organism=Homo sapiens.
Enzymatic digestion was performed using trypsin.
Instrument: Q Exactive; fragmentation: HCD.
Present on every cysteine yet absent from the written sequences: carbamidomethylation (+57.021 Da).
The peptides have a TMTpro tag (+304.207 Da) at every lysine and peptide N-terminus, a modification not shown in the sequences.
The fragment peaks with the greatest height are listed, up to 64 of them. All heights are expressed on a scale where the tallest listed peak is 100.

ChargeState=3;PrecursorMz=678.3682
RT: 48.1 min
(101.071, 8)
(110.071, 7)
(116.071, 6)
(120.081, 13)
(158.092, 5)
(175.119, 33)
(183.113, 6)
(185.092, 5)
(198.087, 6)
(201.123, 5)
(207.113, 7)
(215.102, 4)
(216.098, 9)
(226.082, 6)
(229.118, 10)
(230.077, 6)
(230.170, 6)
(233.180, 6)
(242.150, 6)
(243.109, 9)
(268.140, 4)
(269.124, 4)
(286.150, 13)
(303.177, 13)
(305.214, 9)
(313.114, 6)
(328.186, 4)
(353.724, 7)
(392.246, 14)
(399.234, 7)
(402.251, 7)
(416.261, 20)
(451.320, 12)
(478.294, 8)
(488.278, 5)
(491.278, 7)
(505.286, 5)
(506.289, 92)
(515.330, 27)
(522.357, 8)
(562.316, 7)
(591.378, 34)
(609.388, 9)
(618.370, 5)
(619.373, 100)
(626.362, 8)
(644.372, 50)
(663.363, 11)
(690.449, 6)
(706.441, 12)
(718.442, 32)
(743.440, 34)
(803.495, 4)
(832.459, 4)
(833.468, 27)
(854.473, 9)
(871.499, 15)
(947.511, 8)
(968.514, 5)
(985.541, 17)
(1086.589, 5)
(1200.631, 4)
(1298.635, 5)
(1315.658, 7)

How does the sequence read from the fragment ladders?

The neutral mass calculated from the precursor m/z 678.3682 and charge 3+ is 2032.083 Da.

Stepping through the y ions from the C-terminus, beginning from water plus a proton (19.018):
y1 175.119: +156.101 = R
y2 303.177: +128.058 = Q
y3 416.261: +113.084 = L/I
y4 515.330: +99.069 = V
y5 644.372: +129.042 = E
y6 743.440: +99.068 = V
y7 871.499: +128.059 = Q
y8 985.541: +114.042 = N
y9 1086.589: +101.048 = T
y10 1200.631: +114.042 = N
y11 1315.658: +115.027 = D
MH+ - last y ion: 717.43 = residues left unassigned

b series, reading in from the N-terminus, initial value a proton (1.007):
b1 392.246: +391.239 = S with the terminal +304.21
b2 506.289: +114.043 = N
b3 619.373: +113.084 = L/I
b4 718.442: +99.069 = V
b5 833.468: +115.026 = D
b6 947.511: +114.043 = N

Match = SNLVDNTNQVEVLQR, mass (calc.) = 2032.087 Da. The mass differences alone cannot distinguish L from I.

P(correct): 0.99
Annotation: 619.373: b3 | 506.289: b2 | 644.372: y5 | 743.440: y6 | 591.378: a3 | 175.119: y1 | 718.442: b4 | 833.468: b5 | 515.330: y4 | 416.261: y3 | 985.541: y8 | 871.499: y7 | 392.246: b1 | 286.150: y2-NH3 | 303.177: y2 | 229.118: int. VE | 854.473: y7-NH3 | 305.214: cleaved tag | 243.109: int. NQ | 216.098: int. NT | 626.362: y5-H2O | 478.294: a2 | 101.071: immonium Q | 947.511: b6 | 1315.658: y11 | 399.234: y3-NH3 | 198.087: int. NT-H2O | 690.449: a4 | 242.150: int. LQ | 230.077: int. DN | 201.123: int. VE-CO | 1298.635: y11-NH3 | 968.514: y8-NH3 | 158.092: y1-NH3 | 488.278: b2-H2O | 1086.589: y9 | 1200.631: y10 | 328.186: int. LVD | 215.102: int. VD
Further peaks fit a co-eluting peptide: GEATVSFDDPPSAK, charge 3, m/z 677.03; its peaks: 451.320: y1 | 491.278: b2 | 522.357: y2 | 562.316: b3 | 609.388: y3 | 663.363: b4 | 706.441: y4 | 803.495: y5